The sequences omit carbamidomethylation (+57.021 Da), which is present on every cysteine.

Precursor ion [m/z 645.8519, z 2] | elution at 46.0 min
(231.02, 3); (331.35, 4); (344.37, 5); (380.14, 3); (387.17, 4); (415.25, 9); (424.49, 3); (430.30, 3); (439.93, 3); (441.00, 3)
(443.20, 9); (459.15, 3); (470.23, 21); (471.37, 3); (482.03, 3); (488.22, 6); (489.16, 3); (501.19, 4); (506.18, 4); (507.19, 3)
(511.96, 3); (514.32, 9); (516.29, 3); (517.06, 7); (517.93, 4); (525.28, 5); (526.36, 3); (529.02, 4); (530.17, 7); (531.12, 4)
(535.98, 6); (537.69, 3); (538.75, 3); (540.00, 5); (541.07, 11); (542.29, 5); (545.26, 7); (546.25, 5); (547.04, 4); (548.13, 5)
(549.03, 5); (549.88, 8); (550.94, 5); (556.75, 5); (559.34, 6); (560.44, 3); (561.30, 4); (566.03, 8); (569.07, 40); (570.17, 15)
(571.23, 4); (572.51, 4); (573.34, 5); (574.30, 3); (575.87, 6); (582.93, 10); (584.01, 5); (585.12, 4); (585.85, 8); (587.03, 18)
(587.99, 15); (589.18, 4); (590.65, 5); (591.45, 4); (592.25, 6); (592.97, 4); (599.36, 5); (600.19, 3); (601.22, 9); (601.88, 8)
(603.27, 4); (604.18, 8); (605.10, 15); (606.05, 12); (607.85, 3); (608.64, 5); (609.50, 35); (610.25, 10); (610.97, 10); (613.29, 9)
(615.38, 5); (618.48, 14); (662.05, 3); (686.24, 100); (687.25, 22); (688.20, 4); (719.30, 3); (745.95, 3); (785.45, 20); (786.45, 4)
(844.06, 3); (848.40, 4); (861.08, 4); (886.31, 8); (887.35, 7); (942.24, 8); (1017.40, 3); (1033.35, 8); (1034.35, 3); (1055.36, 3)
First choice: EQFTVGGAAVIAK
P(correct): 99%
Modifications: none | Monoisotopic mass: 1289.6980 Da | Precursor mass error: -6.7 ppm | Matched intensity: 28% | Protein's organism: Pseudomonas putida | Precursor neutral mass: 1289.689 Da | Order not fixed by the main ion series: E1-F3, V10-K13
Labelled peaks: [(430.30, "y4"), (501.19, "y5"), (506.18, "b4"), (587.03, "b5-H2O"), (605.10, "b5"), (662.05, "b6"), (686.24, "y8"), (687.25, "y8 M+1"), (719.30, "b7"), (785.45, "y9"), (786.45, "y9 M+1"), (886.31, "y10"), (942.24, "b10-H2O"), (1055.36, "b11-H2O")]

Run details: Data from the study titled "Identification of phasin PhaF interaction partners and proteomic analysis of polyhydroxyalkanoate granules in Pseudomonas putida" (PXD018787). The sample comes from Pseudomonas putida KT2440. enzyme=trypsin. The mass spectrometer used was LTQ Orbitrap Velos, with CID as the fragmentation method. Low-resolution MS/MS; allow 0.5 m/z on fragment masses.